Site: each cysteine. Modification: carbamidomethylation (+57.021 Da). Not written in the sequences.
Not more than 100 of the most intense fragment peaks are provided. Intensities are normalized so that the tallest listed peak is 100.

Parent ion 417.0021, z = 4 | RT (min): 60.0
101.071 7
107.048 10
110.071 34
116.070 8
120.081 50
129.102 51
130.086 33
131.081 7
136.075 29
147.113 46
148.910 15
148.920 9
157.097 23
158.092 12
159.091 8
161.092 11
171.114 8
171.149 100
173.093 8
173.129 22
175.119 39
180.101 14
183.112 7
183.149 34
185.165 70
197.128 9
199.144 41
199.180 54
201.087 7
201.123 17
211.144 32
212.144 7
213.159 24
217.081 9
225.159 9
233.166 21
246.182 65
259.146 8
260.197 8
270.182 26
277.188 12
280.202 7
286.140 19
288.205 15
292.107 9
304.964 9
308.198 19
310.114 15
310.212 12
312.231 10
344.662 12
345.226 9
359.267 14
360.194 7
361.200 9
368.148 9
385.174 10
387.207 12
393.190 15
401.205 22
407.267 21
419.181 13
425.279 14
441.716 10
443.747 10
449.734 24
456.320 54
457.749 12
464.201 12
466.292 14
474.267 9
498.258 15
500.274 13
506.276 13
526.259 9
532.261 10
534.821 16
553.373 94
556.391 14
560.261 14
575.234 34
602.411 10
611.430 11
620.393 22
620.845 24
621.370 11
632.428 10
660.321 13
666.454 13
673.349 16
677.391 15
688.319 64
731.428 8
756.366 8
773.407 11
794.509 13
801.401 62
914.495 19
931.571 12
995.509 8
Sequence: VVLIGDHHQLPPIVK
Certainty: 99%
Elemental formula: C78H129N21O19
Backbone bonds with an ion: 12 of 14
Protein match: Aquarius, putative (TGME49_314410, S8G2P7)
Location: 1589-1603
Precursor neutral mass: 1663.979 Da
Peak labels: {"101.07": "immonium Q", "110.07": "immonium H", "129.10": "y1-H2O", "130.09": "y1-NH3", "147.11": "y1", "171.15": "a2", "199.14": "b2", "246.18": "y2", "277.19": "y5²⁺", "286.14": "internal IGD", "308.20": "internal LPP", "310.11": "internal GDH", "310.21": "internal PIV", "312.23": "b3", "359.27": "y3", "407.27": "internal PPIV", "456.32": "y4", "466.29": "y8²⁺", "500.27": "b9²⁺", "534.82": "y9²⁺", "553.37": "y5", "620.85": "y11²⁺", "666.45": "y6", "677.39": "y12²⁺", "794.51": "y7", "931.57": "y8"}

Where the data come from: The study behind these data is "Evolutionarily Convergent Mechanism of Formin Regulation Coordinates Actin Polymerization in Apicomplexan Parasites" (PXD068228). The sample is from Toxoplasma gondii ME49. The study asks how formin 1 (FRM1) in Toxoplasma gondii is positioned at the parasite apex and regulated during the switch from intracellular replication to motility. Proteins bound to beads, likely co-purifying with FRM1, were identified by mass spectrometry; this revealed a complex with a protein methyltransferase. The sample: strain: ME49; extract: in-gel tryptic digest. Digestion: trypsin. The experiment used Orbitrap Eclipse as its mass spectrometer.